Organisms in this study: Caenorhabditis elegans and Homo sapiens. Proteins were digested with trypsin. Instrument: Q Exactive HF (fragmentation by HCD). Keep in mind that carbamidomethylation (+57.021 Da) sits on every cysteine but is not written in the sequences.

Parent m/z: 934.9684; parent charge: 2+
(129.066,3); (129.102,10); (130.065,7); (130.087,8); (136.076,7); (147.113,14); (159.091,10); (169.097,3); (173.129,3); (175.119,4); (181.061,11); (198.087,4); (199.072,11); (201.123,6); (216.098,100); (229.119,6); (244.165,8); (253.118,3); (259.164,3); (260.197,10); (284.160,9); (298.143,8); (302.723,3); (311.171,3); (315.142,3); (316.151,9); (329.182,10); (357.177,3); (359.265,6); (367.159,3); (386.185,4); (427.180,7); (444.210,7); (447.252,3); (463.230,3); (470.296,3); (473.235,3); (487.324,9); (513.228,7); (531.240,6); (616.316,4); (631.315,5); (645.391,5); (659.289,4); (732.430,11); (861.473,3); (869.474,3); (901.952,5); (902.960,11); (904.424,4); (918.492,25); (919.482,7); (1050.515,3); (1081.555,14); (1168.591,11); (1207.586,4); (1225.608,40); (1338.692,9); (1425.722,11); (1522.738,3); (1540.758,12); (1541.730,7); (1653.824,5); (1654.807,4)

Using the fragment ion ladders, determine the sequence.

The precursor has m/z 934.9684 and charge 2+, which gives a neutral mass of 1867.922 Da.

y series, C-terminal residue first, counted from water plus a proton (19.018):
y1 147.113: +128.095 = K
y2 260.197: +113.084 = L/I
y3 359.265: +99.068 = V
y4 487.324: +128.059 = Q
y6 645.391: +158.067 = a gap consistent with A + S, or G + T
y7 732.430: +87.039 = S
y8 861.473: +129.043 = E
y9 918.492: +57.019 = G
y10 1081.555: +163.063 = Y
y11 1168.591: +87.036 = S
y12 1225.608: +57.017 = G
y13 1338.692: +113.084 = L/I
y14 1425.722: +87.030 = S
y15 1540.758: +115.036 = D
y16 1653.824: +113.066 = L/I
Last y -> MH+ (whole peptide): 215.11 = a gap consistent with N + T, or Q + S

The b series is read from the N-terminus and starts from a proton (1.007):
b2 216.098: +215.091 = a gap consistent with N + T, or Q + S
b3 329.182: +113.084 = L/I
b4 444.210: +115.028 = D
b5 531.240: +87.030 = S

The steps fix [gap 215.091]LDSLGSYGES[gap 158.067]QVLK, where a mass stands for residues that they leave open. I and L are not distinguished.

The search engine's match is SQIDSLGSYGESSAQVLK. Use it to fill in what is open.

Gap 215.091 -> SQ (215.091)
Gap 158.067 -> SA (158.069)
The peptide's calculated mass is 1867.916 Da.

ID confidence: confident, 99%
Matched peaks:
  129.102 y1-H2O
  130.087 y1-NH3
  136.076 imm Y
  147.113 y1
  173.129 int(SL-CO)
  198.087 b2-H2O
  199.072 b2-NH3
  201.123 int(SL)
  216.098 b2
  229.119 int(ID)
  260.197 y2
  298.143 int(IDS-H2O)
  311.171 b3-H2O
  316.151 int(IDS)
  329.182 b3
  357.177 int(QID)
  359.265 y3
  427.180 b4-NH3
  444.210 b4
  470.296 y4-NH3
  487.324 y4
  513.228 b5-H2O
  531.240 b5
  645.391 y6
  732.430 y7
  861.473 y8
  918.492 y9
  1081.555 y10
  1168.591 y11
  1207.586 y12-H2O
  1225.608 y12
  1338.692 y13
  1425.722 y14
  1522.738 y15-H2O
  1540.758 y15
  1653.824 y16